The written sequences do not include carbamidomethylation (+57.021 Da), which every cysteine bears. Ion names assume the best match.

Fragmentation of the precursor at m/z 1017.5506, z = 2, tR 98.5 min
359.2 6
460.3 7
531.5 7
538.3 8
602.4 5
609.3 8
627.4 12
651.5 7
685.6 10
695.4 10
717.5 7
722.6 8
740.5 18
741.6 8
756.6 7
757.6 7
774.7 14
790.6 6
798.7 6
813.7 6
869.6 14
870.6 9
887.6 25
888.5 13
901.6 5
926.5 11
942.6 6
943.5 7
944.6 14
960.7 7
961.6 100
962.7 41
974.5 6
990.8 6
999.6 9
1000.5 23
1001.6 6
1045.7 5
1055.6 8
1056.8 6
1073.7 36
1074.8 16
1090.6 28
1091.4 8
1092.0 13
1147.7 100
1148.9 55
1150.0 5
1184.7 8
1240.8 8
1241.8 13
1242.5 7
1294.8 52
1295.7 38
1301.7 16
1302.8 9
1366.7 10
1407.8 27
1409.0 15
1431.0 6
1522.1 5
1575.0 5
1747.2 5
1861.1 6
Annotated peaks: 359.2 -> y3+ +ALR, 460.3 -> y4+ +T, 531.5 -> y5+ +A, 602.4 -> y6+ +A, 717.5 -> y7+ +D, 961.6 -> y9+ +PF, 1090.6 -> y10+ +E, 1147.7 -> y11+ +G, 1294.8 -> y12+ +F, 1407.8 -> y13+ +L, 627.4 -> b6+, 740.5 -> b7+ +L, 887.6 -> b8+ +F, 944.6 -> b9+ +G, 1073.7 -> b10+ +E, 1575.0 -> b15+, 943.5 -> y9-H2O+, 695.4 -> y13-H2O++, 722.6 -> b7-H2O+, 869.6 -> b8-H2O+, 926.5 -> b9-H2O+, 1055.6 -> b10-H2O+, 1045.7 -> a10+, 741.6 -> b7+ 13C, 870.6 -> b8-H2O+ 13C, 888.5 -> b8+ 13C, 962.7 -> y9+ 13C, 1074.8 -> b10+ 13C, 1091.4 -> y10+ 13C, 1148.9 -> y11+ 13C, 1295.7 -> y12+ 13C, 1409.0 -> y13+ 13C
Best hit: LASELLLFGEPFDAATALR
P(correct): 0.99
Molecular formula: C94H148N22O28
Explained intensity: 73%
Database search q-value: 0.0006
Protein match: Enoyl-CoA hydratase/isomerase family protein (MXAN_7157, Q1CWF3)
Location: 152-170
Protein's organism: Myxococcus xanthus

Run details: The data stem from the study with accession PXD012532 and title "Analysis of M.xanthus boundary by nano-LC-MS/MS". This one is from Myxococcus xanthus DK 1622. Sample details: strain: DK1622; material: colony cells from interaction zone; medium: CTT agar (1.5%); pairing: wild type with wild type (non-boundary); genotype: wild type. Proteins were proteolysed with trypsin. Acquired on LTQ Orbitrap Velos with CID. Expect fragment mass errors of up to 0.5 m/z.